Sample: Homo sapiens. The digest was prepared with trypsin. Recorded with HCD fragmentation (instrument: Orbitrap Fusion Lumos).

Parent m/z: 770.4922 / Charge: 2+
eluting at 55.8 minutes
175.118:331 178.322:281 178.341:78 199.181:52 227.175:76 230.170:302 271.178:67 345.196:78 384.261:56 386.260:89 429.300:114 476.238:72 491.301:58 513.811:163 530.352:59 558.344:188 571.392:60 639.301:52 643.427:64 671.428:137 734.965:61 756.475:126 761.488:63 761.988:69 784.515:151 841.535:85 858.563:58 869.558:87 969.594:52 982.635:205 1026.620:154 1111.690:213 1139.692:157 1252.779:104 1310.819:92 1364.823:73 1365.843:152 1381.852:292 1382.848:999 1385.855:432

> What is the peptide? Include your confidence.
1. AK(tmt)ELLGQGLLLR (0.99)

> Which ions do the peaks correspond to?
y1 = 175.12, int LL-CO = 199.18, int LL = 227.18, tag ion = 230.17, y2-NH3 = 271.18, y3-NH3 = 384.26, b2 = 429.30, b8^2 = 513.81, a3 = 530.35, b3 = 558.34, y5 = 571.39, b4 = 671.43, y11^2 = 734.97, y7 = 756.48, precursor-H2O^2 = 761.49, precursor-NH3^2 = 761.99, b5 = 784.52, b6 = 841.54, y8 = 869.56, b7 = 969.59, y9 = 982.64, b8 = 1026.62, y10 = 1111.69, b9 = 1139.69, b10 = 1252.78, b11 = 1365.84

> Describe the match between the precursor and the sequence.
Calc. m/z 770.4928, error -0.8 ppm.

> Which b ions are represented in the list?
b2, b3, b4, b5, b6, b7, b8, b9, b10 and b11.

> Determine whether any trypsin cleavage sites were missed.
Missed cleavages: 1; C-terminal to K2.